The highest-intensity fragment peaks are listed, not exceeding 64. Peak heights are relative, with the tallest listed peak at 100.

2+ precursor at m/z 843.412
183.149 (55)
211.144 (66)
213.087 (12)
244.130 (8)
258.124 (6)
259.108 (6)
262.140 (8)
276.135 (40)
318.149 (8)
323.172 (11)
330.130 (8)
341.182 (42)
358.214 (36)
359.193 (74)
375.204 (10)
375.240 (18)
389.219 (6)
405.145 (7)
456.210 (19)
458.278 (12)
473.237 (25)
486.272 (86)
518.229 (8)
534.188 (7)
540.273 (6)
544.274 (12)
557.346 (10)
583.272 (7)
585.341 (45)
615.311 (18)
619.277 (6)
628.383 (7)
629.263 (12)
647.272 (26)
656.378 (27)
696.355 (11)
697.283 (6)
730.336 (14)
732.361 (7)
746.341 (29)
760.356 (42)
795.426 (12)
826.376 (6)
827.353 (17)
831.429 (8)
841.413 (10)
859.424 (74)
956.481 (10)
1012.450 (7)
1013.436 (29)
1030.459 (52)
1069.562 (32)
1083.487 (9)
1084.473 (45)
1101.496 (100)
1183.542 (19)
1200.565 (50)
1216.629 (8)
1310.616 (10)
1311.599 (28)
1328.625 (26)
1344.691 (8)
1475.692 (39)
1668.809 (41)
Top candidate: PLFQVAWNDAANPDK
ID confidence: 90%
Mods: none; Elemental formula: C77H112N20O23; Calculated monoisotopic mass: 1684.8209 Da; Matched intensity: 71%; Protein's organism: Saccharomyces cerevisiae; Specificity: one end was not made by the enzyme; Stretches of unproven order: P1-L2, W7-N8, D14-K15
Matched peaks: 262.140 [y2+]; 359.193 [y3+]; 473.237 [y4+]; 544.274 [y5+]; 615.311 [y6+]; 730.336 [y7+]; 1030.459 [y9+]; 1101.496 [y10+]; 1200.565 [y11+]; 1328.625 [y12+]; 1475.692 [y13+]; 211.144 [b2+]; 358.214 [b3+]; 486.272 [b4+]; 585.341 [b5+]; 656.378 [b6+]; 244.130 [y2-H2O+]; 341.182 [y3-H2O+]; 456.210 [y4-NH3+]; 826.376 [y8-H2O+]; 827.353 [y8-NH3+]; 1012.450 [y9-H2O+]; 1013.436 [y9-NH3+]; 1083.487 [y10-H2O+]; 1084.473 [y10-NH3+]; 1183.542 [y11-NH3+]; 1311.599 [y12-NH3+]; 1310.616 [b12-NH3+]; 183.149 [a2+]; 458.278 [a4+]; 557.346 [a5+]; 628.383 [a6+]; 213.087 [PD internal]; 258.124 [AW internal]; 276.135 [FQ internal]; 375.204 [FQV internal]; 389.219 [LFQ internal]

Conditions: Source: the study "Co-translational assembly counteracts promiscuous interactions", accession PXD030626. The sample was taken from Saccharomyces cerevisiae. Recorded for this sample: material: affinity pull-down eluate. Digestion enzyme: trypsin. The experiment used Orbitrap Fusion Lumos as its mass spectrometer. Where isotope peaks gave a fragment's charge, it was converted to its singly charged m/z.